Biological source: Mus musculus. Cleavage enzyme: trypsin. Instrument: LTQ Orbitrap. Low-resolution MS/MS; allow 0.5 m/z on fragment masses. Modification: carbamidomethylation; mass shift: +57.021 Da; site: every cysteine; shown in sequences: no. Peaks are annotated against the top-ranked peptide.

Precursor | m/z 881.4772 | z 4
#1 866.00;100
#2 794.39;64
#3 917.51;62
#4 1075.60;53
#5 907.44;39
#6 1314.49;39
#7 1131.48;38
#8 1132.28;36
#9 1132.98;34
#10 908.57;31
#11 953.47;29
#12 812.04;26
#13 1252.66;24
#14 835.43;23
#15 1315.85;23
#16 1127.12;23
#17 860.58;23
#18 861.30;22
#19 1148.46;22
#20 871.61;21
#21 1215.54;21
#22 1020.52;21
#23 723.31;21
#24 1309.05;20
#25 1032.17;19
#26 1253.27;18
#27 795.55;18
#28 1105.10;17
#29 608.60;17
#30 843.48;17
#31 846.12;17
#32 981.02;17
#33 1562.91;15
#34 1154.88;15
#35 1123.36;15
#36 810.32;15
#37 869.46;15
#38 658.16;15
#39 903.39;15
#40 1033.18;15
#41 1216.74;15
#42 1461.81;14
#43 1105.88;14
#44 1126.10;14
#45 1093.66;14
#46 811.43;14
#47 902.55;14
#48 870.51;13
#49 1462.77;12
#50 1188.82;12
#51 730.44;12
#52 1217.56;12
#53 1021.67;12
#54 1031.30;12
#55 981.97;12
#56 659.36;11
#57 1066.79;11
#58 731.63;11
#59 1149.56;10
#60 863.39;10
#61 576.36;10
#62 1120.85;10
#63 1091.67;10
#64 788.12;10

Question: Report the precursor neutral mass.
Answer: With 1.00728 as the proton mass, (m/z − 1.00728) × 4 = 3521.880 Da.

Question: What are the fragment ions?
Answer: 576.36 -> y4, 723.31 -> y5 +M(ox), 794.39 -> y6 +A, 907.44 -> y7 +I, 1020.52 -> y8 +L, 1091.67 -> y9 +A, 1148.46 -> y10 +G, 860.58 -> y15²⁺, 981.02 -> y17²⁺ +KL, 1105.10 -> y19²⁺ +FT, 1154.88 -> y20²⁺ +V, 1215.54 -> b11, 608.60 -> b11²⁺, 1461.81 -> b13 +VF, 1562.91 -> b14 +T, 846.12 -> b15²⁺ +K, 902.55 -> b16²⁺ +L, 1131.48 -> b20²⁺, 1252.66 -> b23²⁺ +LGA, 1309.05 -> b24²⁺ +L, 795.55 -> y6+i, 1021.67 -> y8+i, 1149.56 -> y10+i, 1462.77 -> b13+i

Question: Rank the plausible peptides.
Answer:
- VFEGNRPTNSIVFTKLTPFILGALIAM(ox)YEHK [very strong]